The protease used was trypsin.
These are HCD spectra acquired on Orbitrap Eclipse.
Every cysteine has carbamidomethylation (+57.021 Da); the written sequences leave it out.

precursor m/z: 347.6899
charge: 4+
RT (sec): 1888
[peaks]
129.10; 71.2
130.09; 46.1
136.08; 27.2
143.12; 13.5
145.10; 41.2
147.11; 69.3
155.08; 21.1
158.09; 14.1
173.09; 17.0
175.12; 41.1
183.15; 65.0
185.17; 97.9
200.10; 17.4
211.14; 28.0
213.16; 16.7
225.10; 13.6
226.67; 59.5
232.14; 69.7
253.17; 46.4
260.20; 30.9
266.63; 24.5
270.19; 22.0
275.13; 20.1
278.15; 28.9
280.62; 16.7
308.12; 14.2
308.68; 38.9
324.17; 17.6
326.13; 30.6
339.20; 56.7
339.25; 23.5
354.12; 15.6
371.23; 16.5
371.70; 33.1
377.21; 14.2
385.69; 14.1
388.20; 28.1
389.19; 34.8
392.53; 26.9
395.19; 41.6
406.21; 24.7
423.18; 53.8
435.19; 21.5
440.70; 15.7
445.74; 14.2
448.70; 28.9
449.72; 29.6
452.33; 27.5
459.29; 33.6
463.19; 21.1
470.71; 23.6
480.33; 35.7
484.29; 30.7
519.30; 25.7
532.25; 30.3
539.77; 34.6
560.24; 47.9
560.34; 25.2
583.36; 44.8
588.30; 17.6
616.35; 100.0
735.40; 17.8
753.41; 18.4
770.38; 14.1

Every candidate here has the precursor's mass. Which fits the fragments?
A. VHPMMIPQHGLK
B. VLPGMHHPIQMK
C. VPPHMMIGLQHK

B. Matched b and y ions per candidate: 2 for A, 13 for B and 1 for C.

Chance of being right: 99%
Fragment annotation: y1-18 = 129.10, y1-17 = 130.09, y1 = 147.11, a2 = 185.17, b2 = 213.16, y2 = 278.15, y5^2 = 308.68, int. GMH = 326.13, int. PIQ = 339.20, y6^2 = 377.21, y3-18 = 388.20, y3-17 = 389.19, y10^3 = 392.53, y3 = 406.21, int. PGMH = 423.18, y7^2 = 445.74, int. GMHH = 463.19, y4 = 519.30, y9^2 = 539.77, int. PGMHH = 560.24, y10^2 = 588.30, y5 = 616.35, y6 = 753.41